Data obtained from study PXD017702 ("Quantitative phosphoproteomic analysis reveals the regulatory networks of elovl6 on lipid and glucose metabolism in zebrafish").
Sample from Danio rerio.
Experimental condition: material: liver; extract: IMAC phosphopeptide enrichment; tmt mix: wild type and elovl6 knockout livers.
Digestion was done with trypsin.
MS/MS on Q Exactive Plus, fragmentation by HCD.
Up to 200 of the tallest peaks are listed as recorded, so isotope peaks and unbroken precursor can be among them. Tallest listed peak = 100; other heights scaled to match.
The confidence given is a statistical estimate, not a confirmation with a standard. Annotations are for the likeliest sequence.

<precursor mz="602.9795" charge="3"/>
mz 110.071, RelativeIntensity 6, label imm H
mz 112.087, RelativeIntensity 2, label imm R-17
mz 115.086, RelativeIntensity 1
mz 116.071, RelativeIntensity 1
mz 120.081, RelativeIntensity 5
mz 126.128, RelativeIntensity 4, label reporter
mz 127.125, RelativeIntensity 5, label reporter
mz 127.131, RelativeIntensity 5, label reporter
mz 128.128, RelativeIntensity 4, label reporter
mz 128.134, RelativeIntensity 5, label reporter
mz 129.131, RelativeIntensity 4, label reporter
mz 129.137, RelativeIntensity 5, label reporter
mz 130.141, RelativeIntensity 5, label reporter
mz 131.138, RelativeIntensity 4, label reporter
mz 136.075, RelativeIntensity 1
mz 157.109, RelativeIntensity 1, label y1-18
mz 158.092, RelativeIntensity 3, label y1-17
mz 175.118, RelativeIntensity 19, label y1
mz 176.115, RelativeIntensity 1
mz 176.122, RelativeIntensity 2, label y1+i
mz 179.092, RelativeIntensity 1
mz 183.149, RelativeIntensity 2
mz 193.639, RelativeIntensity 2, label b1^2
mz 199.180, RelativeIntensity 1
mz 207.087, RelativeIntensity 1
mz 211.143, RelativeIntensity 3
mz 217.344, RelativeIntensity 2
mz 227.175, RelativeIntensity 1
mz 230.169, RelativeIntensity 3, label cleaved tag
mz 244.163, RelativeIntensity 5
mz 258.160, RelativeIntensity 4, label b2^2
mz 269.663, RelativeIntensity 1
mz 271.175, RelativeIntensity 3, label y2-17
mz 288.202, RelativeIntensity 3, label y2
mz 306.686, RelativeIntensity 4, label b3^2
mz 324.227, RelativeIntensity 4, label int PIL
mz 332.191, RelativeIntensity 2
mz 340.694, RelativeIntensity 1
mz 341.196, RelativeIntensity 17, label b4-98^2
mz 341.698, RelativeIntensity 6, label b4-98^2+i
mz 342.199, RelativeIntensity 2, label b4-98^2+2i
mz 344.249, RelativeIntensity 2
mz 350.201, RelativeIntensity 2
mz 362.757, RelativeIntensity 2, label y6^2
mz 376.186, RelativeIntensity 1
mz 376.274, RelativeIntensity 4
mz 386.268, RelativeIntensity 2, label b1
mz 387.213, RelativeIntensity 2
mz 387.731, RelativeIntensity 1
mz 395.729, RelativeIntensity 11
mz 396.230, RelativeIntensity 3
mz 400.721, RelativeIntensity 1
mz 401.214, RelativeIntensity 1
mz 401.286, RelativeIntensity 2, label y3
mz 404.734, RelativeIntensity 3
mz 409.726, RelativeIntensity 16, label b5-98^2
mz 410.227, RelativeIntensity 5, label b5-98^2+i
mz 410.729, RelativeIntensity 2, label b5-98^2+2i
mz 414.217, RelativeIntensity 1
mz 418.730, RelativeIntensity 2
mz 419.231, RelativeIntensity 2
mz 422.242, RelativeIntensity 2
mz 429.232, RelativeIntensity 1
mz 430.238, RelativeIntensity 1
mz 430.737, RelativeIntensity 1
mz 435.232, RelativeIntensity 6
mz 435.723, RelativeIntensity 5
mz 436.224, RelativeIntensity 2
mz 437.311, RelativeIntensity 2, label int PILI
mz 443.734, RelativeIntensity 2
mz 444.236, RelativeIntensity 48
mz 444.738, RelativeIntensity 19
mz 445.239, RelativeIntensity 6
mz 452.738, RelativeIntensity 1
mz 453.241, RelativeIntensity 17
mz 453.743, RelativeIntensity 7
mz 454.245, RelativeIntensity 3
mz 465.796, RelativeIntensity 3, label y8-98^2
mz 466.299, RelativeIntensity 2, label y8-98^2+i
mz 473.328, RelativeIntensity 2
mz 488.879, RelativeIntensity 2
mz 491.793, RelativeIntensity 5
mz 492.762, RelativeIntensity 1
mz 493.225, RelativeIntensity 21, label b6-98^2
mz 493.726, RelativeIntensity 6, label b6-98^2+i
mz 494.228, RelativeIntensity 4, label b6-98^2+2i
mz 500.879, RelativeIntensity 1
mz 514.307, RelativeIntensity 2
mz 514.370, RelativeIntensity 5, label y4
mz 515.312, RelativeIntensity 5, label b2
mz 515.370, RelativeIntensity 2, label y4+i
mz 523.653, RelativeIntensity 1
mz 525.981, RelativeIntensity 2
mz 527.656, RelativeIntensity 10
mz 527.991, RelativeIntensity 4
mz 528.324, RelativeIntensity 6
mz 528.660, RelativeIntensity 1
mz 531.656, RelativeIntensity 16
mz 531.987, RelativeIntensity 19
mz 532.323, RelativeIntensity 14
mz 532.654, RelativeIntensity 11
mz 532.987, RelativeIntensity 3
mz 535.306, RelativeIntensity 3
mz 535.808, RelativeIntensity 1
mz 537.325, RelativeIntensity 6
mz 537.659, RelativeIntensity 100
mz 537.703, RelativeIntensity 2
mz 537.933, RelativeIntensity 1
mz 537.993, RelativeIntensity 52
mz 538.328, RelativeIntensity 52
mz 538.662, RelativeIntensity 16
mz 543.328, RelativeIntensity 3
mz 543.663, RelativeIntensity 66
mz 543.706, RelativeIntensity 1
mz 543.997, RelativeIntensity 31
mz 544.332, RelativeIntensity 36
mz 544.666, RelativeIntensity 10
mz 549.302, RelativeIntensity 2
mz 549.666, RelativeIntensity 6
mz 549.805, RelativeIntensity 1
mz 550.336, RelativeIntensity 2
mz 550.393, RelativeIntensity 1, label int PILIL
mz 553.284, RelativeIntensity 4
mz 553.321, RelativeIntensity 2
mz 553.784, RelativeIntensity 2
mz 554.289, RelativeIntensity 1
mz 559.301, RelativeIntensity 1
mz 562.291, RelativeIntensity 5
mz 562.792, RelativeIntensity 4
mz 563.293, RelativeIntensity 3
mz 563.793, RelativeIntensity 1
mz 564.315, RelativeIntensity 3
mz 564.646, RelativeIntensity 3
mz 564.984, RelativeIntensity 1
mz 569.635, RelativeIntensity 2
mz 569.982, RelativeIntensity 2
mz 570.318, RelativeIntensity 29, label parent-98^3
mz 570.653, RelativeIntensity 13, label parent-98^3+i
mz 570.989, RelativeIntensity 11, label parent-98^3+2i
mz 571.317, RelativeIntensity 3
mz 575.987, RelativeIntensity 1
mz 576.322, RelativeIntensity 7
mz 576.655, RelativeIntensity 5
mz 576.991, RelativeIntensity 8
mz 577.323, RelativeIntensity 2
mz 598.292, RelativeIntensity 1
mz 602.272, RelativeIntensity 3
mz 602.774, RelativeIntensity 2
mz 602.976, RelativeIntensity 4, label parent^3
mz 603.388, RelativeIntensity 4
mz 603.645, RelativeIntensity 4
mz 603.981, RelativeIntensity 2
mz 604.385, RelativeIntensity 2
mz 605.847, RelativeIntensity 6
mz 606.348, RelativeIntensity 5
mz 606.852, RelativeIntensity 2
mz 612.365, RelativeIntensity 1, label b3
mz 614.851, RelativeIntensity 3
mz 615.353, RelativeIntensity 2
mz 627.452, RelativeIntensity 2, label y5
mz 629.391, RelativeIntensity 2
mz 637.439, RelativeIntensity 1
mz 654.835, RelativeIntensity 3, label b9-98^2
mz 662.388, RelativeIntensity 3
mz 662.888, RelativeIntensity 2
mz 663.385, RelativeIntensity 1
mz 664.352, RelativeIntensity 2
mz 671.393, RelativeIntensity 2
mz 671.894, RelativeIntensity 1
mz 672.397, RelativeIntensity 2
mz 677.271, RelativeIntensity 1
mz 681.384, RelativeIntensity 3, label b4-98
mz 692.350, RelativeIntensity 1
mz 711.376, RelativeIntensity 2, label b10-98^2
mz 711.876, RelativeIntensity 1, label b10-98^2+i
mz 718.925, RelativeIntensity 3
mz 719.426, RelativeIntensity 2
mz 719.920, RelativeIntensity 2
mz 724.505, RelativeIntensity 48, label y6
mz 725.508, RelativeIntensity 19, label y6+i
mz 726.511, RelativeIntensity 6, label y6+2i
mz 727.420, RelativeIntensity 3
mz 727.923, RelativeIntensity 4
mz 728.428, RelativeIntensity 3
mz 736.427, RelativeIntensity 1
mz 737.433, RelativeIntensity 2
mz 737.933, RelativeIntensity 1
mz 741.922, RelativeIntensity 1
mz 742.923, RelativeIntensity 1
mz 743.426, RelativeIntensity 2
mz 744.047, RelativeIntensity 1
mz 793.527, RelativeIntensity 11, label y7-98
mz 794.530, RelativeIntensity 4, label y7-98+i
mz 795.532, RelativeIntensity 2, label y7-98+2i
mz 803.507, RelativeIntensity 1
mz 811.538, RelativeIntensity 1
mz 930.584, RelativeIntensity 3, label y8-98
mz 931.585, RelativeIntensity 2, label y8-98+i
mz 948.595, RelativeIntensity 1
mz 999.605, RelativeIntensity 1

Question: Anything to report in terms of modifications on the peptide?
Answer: Yes, specifically a TMT 6/10/11-plex tag on the N-terminus, phosphorylation on S4 and phosphorylation on S6.

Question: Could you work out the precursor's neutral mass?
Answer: 1805.917 Da = 3 × (m/z − 1.00728).

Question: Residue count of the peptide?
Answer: It has 12 residues.

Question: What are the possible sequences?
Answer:
1) [TMT6plex]-REPS[Phospho]HS[Phospho]PILILR - 0.99